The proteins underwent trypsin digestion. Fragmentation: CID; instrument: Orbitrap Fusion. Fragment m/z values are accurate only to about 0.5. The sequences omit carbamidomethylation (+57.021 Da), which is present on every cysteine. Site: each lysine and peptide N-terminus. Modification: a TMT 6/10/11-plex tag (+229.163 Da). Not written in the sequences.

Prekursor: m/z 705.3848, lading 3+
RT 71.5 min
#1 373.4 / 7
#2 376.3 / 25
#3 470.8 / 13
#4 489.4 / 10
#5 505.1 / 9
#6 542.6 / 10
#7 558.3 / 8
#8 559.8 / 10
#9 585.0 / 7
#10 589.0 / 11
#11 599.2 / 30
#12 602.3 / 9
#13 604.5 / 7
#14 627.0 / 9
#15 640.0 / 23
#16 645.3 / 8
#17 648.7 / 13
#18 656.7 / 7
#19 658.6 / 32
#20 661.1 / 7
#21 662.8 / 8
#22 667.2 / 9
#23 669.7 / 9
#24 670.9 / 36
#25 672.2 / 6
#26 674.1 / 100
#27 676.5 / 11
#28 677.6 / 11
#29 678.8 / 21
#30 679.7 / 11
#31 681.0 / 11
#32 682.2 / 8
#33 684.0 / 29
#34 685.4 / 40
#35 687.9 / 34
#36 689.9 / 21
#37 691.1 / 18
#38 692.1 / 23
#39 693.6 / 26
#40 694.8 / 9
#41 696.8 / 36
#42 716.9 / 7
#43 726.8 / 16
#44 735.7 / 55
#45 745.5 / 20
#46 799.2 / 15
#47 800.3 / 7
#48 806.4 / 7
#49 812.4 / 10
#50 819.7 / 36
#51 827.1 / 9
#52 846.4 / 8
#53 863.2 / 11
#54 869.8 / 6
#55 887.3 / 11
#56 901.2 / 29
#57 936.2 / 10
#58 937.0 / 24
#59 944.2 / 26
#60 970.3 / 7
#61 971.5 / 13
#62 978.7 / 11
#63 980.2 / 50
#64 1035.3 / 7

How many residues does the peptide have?
Length: 16 residues.

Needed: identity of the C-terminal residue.
Histidine, symbol H.

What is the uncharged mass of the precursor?
2113.133 Da, where the mass equals 3 times (m/z − 1.00728).

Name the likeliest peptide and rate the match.
KASPPSGLWSPAYASH
Assignment confidence: 0.95

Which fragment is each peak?
  735.7 b10 2+
  980.2 b15 2+
  685.4 y13 2+
  819.7 b12 2+
  658.6 b2
  599.2 b8 2+
  901.2 b13 2+
  692.1 b9 2+
  745.5 b3
  542.6 b7 2+
  645.3 y6
  373.4 b3 2+

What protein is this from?
Nuclear pore membrane glycoprotein 210 (NUP210, Q8TEM1), residues 1872 to 1887.

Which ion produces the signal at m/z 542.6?
The peak at m/z 542.6 is b7 2+: the first 7 residues (KASPPSG), charge 2+.

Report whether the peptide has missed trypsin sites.
1: after K1.

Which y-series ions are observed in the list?
y6 and y13.